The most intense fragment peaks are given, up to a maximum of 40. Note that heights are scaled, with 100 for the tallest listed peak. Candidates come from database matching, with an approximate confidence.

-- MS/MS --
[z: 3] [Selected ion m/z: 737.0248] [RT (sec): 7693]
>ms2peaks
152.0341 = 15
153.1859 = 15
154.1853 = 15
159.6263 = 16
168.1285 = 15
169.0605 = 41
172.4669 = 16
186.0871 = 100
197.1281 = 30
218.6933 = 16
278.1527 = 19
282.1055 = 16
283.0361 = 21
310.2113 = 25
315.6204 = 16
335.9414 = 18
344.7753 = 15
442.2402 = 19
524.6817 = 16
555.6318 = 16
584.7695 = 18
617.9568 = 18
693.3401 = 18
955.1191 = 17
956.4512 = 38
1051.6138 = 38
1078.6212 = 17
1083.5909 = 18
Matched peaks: 278.1527 y2, 186.0871 b2, 956.4512 b9, 169.0605 b2-NH3
Best candidate: GQIPDMNSILDRDDFTIMK, tentative
Observed mass: 2208.053 Da

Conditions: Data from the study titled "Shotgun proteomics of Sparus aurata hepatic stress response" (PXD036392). The sample analysed here came from Sparus aurata. Conditions of this sample: material: liver; trial: overcrowding; time: 54 days. Enzymatic digestion was performed using trypsin. Instrument | Q Exactive.